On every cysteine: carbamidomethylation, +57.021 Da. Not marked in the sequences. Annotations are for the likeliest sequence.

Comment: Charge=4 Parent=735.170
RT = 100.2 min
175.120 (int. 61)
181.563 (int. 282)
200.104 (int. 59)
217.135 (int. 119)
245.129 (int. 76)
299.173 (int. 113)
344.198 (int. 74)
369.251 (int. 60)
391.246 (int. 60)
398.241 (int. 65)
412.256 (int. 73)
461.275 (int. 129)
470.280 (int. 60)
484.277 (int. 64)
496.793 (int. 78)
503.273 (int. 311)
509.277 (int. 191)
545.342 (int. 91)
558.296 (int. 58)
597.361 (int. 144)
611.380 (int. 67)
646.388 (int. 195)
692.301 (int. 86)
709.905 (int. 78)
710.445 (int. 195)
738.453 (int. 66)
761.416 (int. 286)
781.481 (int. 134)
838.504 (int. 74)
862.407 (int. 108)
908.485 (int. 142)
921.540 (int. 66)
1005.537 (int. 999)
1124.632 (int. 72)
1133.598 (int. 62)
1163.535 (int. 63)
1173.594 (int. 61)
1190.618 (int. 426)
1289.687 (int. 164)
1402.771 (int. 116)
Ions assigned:
175.12,y_1
545.34,y_4
646.39,y_5
761.42,y_6
908.49,y_7
1005.54,y_8
503.27,y_8^2+
1133.60,y_9
1190.62,y_10
1289.69,y_11
1402.77,y_12
369.25,b_3
484.28,b_4
597.36,b_5
710.45,b_6
781.48,b_7
391.25,b_7^2+
838.50,b_8
470.28,b_9^2+
1124.63,b_12
558.30,y_9-H2O^2+
1173.59,y_10-NH3
921.54,b_9-H2O
461.28,b_9-H2O^2+
496.79,b_10-H2O^2+
709.91,b_15-H2O^2+
200.10,internal AQ
217.14,internal PF-CO
245.13,internal PF
299.17,internal AQV
398.24,internal LVGQ
412.26,internal IAQV
Top hit: VVK[+42.0106]DLLAGTAGGIAQVLVGQPFDTTK[+42.0106]VR - 70%; [+42.0106]-VVKDLLAGTAGGIAQVLVGQPFDTTK[+42.0106]VR - 20%
Source protein: Mitochondrial glycine transporter YMC1 (YMC1, P32331)
Location: 25-52
Observed mass: 2936.651 Da

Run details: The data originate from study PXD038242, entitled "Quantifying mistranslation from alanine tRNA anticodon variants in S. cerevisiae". Sample organism: Saccharomyces cerevisiae. Cleavage enzyme: trypsin. Data were collected with HCD fragmentation on Orbitrap Eclipse.